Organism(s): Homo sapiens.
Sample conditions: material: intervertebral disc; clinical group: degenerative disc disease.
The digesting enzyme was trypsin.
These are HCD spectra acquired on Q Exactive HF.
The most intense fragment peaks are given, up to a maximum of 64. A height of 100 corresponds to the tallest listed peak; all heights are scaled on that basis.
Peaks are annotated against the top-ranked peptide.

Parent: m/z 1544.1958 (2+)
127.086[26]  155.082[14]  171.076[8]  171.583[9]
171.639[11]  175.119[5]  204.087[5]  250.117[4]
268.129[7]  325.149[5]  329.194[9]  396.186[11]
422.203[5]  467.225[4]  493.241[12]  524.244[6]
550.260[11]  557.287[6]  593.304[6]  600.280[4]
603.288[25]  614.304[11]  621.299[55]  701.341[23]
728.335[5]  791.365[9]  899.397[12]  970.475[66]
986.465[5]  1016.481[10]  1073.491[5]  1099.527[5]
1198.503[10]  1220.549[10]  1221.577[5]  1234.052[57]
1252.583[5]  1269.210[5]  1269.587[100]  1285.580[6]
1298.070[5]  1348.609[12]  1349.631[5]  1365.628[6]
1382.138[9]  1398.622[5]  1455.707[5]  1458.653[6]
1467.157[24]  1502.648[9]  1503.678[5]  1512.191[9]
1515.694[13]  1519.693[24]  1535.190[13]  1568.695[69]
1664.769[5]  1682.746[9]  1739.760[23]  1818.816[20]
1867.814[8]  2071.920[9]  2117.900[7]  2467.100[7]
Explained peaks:
175.119	y1 +R
329.194	y3 +GP
557.287	y5 +PM
614.304	y6 +G
701.341	y7 +S
970.475	y10 +P[Oxidation]GV
1099.527	y11 +E
1269.587	y13 +P[Oxidation]G
1398.622	y14 +E
1568.695	y16 +P[Oxidation]G
1682.746	y17 +N
1739.760	y18 +G
1867.814	y19 +Q
2071.920	y21 +GF
2467.100	y25
1234.052	y25++
1298.070	y27++ +GA
1382.138	y29++ +PA
1467.157	y31++ +P[Oxidation]G
1515.694	y32++ +P
155.082	b2 +GP
268.129	b3 +P[Oxidation]
325.149	b4 +G
422.203	b5 +P
493.241	b6 +A
550.260	b7 +G
621.299	b8 +A
791.365	b10 +P[Oxidation]G
1016.481	b12 +PQ
1073.491	b13 +G
1220.549	b14 +F
1348.609	b15 +Q
1519.693	b17 +GN
1818.816	b20 +P[Oxidation]GE
2117.900	b23 +P[Oxidation]GE
1252.583	y13-NH3
1458.653	y31-NH3++
250.117	b3-H2O
603.288	b8-H2O
1502.648	b17-NH3
127.086	a2
593.304	a8
1535.190	precursor-H2O++
171.076	int. P[Oxidation]G
396.186	int. P[Oxidation]GPQ
467.225	int. P[Oxidation]GPAGA
600.280	int. P[Oxidation]GPQGF
Candidate: GPP[Oxidation]GPAGAP[Oxidation]GPQGFQGNP[Oxidation]GEP[Oxidation]GEP[Oxidation]GVSGPMGPR - 75%